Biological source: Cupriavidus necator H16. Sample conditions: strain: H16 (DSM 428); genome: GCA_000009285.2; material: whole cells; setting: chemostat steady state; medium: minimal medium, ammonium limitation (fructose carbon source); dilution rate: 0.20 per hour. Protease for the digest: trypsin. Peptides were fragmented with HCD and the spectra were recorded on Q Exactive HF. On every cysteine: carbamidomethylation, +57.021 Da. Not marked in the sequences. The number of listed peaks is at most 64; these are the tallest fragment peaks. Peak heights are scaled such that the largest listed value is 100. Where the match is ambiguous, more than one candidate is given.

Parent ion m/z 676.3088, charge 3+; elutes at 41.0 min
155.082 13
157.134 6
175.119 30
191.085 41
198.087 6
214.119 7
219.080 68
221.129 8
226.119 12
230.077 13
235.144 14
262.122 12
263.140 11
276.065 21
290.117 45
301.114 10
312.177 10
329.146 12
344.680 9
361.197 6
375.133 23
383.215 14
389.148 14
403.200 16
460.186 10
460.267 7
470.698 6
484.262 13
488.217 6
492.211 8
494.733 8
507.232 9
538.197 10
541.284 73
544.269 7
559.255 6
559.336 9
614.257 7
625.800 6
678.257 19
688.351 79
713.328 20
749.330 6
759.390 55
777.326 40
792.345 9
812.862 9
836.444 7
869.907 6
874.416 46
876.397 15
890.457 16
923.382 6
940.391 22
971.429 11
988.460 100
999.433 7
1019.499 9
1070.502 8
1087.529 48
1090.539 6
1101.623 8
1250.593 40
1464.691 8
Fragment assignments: y(1) +R = 175.12, y(2) +H = 312.18, y(3) +A = 383.22, y(4) +T = 484.26, y(5) +G = 541.28, y(6) +F = 688.35, y(6)^2 = 344.68, y(7) +A = 759.39, y(8) +D = 874.42, y(9) +N = 988.46, y(9)^2 = 494.73, y(10) +V = 1087.53, y(10)^2 = 544.27, y(11) +Y = 1250.59, y(11)^2 = 625.80, y(13) +DV = 1464.69, y(14)^2 +C = 812.86, b(2) +M(ox)A = 219.08, b(3) +A = 290.12, b(4) +L = 403.20, b(6) +CD = 678.26, b(7) +V = 777.33, b(8) +Y = 940.39, y(9)-17 = 971.43, y(10)-17 = 1070.50, b(2)-64 = 155.08, b(3)-64 = 226.12, b(6)-64 = 614.26, b(7)-64 = 713.33, b(8)-64 = 876.40, a(2) = 191.09, a(3) = 262.12, a(7) = 749.33, int(VN) = 214.12, int(ND) = 230.08, int(VY-28) = 235.14, int(VY) = 263.14, int(CD) = 276.07, int(NDA) = 301.11, int(VND) = 329.15, int(CDV) = 375.13, int(LCD) = 389.15, int(ALCD) = 460.19, int(LCDV) = 488.22, int(YVND) = 492.21, int(CDVY) = 538.20
Leading candidate: M(ox)AALCDVYVNDAFGTAHR (firm, 99%)
Formula: C86H131N25O28S2
Theoretical neutral mass: 2025.9037 Da
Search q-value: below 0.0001
Precursor neutral mass: 2025.905 Da